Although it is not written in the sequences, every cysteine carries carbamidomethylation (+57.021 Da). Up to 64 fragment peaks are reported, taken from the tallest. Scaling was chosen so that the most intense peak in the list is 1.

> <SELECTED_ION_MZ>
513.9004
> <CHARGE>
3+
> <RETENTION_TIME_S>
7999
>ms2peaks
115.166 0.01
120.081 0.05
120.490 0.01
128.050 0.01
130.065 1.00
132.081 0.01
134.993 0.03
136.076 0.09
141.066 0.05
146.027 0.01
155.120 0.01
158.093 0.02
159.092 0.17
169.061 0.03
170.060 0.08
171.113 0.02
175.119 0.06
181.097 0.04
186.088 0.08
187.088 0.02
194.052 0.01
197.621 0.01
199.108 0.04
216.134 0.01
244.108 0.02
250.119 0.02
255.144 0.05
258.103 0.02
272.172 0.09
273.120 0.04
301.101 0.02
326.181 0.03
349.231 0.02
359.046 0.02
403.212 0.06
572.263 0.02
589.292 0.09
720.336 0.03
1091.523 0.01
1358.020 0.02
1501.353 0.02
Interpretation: ANSPTYWMWMPR
Estimated probability: 99%
PTMs: none
Precursor mass error: -0.3 ppm
Share of listed intensity explained: 34%
Bonds covered: 7 of 11
Source protein: Uncharacterized protein (LtaPh_3642500, A0A640KVA3)
Order taken from the database: A1-N2, P4-W7
Identified fragments:
136.076,Imm-Y
158.093,a2
159.092,Imm-W
169.061,b2-NH3
175.119,y1
186.088,b2
255.144,y2-NH3
272.172,y2
273.120,b3
403.212,y3
572.263,y4-NH3
589.292,y4
720.336,y5

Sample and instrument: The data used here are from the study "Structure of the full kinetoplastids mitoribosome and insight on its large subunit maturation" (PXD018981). Organisms in this study: Leishmania tarentolae and Trypanosoma cruzi cruzi. Digested with trypsin. Instrument = Q Exactive.